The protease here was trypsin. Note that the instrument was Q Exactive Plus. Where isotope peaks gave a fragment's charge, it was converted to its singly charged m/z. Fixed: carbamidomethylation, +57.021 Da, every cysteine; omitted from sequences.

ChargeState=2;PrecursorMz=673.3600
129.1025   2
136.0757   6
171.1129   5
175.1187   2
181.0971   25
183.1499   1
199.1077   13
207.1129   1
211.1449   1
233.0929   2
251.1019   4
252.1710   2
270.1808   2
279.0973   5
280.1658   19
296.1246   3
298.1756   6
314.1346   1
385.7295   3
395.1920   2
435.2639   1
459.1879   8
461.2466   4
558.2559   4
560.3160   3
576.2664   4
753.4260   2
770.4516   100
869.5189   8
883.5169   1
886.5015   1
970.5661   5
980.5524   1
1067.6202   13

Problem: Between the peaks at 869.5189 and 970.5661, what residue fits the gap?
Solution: The match is threonine (T): gap 101.0472, residue mass 101.0477.

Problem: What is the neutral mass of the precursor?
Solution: The expression (m/z − 1.00728) × 2 evaluates to 1344.705 Da.

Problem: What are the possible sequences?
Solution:
1. YDPTVPLVTGQR: 0.99

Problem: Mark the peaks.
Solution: 770.4516 y7 | 181.0971 internal-PT-18 | 280.1658 internal-PTV-18 | 199.1077 internal-PT | 1067.6202 y10 | 459.1879 b4-18 | 869.5189 y8 | 136.0757 immonium Y | 298.1756 internal-PTV | 279.0973 b2 | 970.5661 y9 | 171.1129 internal-PT-28 | 558.2559 b5-18 | 251.1019 a2 | 576.2664 b5 | 461.2466 y4 | 385.7295 y7^2+ | 560.3160 y5 | 296.1246 internal-DPT-18 | 175.1187 y1 | 753.4260 y7-17 | 314.1346 internal-DPT | 183.1499 internal-PL-28 | 435.2639 y8^2+ | 211.1449 internal-PL

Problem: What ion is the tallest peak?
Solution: m/z: 770.4516 | Ion: y7 | Description: the last 7 residues (PLVTGQR), charge 1+

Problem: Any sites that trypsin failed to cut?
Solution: Count: 0.

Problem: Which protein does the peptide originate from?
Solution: A-type ATP synthase subunit A (atpA, A0A060HN08), residues 206 to 217.